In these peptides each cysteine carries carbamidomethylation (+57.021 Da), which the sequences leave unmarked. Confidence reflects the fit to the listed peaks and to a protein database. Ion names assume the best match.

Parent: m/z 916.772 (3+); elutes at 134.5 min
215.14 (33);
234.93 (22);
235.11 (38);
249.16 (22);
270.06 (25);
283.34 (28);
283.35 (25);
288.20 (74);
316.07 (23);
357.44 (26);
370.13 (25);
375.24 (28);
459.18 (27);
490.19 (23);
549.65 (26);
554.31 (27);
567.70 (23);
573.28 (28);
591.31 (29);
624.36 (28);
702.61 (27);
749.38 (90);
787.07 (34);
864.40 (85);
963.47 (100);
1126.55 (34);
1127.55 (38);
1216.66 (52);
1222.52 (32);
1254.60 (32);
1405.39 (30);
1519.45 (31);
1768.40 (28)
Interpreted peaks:
y3	375.24
y5	591.31
y7	749.38
y8	864.40
y9	963.47
y10	1126.55
y11	1254.60
b2	215.14
y10 isotope	1127.55
Hits:
1. TLSMNEVYLIDSGAQYVDGTTDVTR, 0.90
Molecular formula: C117H186N30O44S
Calculated monoisotopic mass: 2747.2960 Da
Explained intensity: 39%
Backbone bonds with an ion: 8 of 24
Neutral mass: 2747.294 Da
Order taken from the database: T1-L2, S3-A14, G19-T20, T21-D22, V23-R25

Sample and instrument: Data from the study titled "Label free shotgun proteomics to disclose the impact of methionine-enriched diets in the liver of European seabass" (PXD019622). Material from Dicentrarchus labrax was analysed. Sample conditions: material: liver; time: 85 days of feeding. The digesting enzyme was trypsin. Mass spectrometer: Q Exactive.